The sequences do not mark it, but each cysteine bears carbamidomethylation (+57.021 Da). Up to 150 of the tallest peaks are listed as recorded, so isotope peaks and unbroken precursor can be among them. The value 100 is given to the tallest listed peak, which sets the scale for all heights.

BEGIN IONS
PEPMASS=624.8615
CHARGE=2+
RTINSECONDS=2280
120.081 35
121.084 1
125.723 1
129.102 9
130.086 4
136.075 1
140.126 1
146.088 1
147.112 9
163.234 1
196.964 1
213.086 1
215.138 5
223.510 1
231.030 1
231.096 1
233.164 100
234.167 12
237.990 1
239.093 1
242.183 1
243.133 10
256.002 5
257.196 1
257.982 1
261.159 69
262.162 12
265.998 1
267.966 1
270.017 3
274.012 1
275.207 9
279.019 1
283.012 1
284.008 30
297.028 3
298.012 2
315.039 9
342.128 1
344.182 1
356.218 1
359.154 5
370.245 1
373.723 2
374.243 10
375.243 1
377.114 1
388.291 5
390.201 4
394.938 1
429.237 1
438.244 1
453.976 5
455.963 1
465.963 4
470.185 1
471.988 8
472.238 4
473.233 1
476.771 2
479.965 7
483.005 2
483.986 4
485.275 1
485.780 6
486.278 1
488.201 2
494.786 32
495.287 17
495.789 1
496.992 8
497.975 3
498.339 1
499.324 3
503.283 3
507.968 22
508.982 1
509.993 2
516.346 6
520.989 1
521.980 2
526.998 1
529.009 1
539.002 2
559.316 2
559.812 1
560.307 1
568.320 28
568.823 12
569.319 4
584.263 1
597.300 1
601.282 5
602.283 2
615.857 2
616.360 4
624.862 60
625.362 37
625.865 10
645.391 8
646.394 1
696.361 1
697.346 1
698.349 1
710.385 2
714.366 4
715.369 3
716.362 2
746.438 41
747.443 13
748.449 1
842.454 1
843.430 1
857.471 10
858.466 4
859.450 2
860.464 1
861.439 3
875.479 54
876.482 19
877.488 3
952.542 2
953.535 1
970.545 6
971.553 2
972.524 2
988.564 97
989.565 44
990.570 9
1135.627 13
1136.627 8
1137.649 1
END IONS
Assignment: LFLETEQLKK
Match confidence: 99%
Modifications: none | Chemical formula: C58H97N13O17 | Theoretical neutral mass: 1247.7125 Da | Backbone bonds with an ion: 9 of 9 | Measured neutral mass: 1247.708 Da
Fragment ions:
| m/z | ion |
|---|---|
| 233.164 | a2 |
| 988.564 | y8 |
| 261.159 | b2 |
| 624.862 | precursor++ |
| 875.479 | y7 |
| 989.565 | y8 isotope |
| 746.438 | y6 |
| 625.362 | precursor++ isotope |
| 120.081 | immonium F |
| 494.786 | y8++ |
| 568.320 | y9++ |
| 876.482 | y7 isotope |
| 495.287 | y8++ isotope |
| 747.443 | y6 isotope |
| 1135.627 | y9 |
| 262.162 | b2 isotope |
| 234.167 | a2 isotope |
| 568.823 | y9++ isotope |
| 374.243 | b3 |
| 243.133 | int(LE) |
| 625.865 | precursor++ 2nd isotope |
| 857.471 | y7-H2O |
| 275.207 | y2 |
| 990.570 | y8 2nd isotope |
| 147.112 | y1 |
| 129.102 | y1-H2O |
| 645.391 | y5 |
| 1136.627 | y9 isotope |
| 516.346 | y4 |
| 485.780 | y8-H2O++ |
| 970.545 | y8-H2O |
| 215.138 | int(LE-CO) |
| 388.291 | y3 |
| 359.154 | int(TEQ) |
| 390.201 | int(FLE) |
| 569.319 | y9++ 2nd isotope |
| 130.086 | y1-NH3 |
| 472.238 | int(TEQL) |
| 877.488 | y7 2nd isotope |
| 861.439 | b7 |
| 499.324 | y4-NH3 |
| 503.283 | b4 |
| 488.201 | int(ETEQ) |
| 615.857 | precursor-H2O++ |
| 373.723 | y6++ |
| 971.553 | y8-H2O isotope |
| 559.316 | y9-H2O++ |
| 438.244 | y7++ |
| 748.449 | y6 2nd isotope |
| 495.789 | y8++ 2nd isotope |
| 121.084 | immonium F isotope |
| 344.182 | int(LET) |
| 498.339 | y4-H2O |
| 486.278 | y8-H2O++ isotope |
| 843.430 | b7-H2O |
| 429.237 | y7-H2O++ |
| 646.394 | y5 isotope |
| 370.245 | int(QLK) |
| 375.243 | b3 isotope |
| 559.812 | y9-H2O++ isotope |
| 485.275 | b4-H2O |
| 231.096 | int(ET) |
| 257.196 | y2-H2O |
| 242.183 | int(LK) |
| 213.086 | int(ET-H2O) |

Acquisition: The sample is from Homo sapiens. The method of fragmentation was HCD.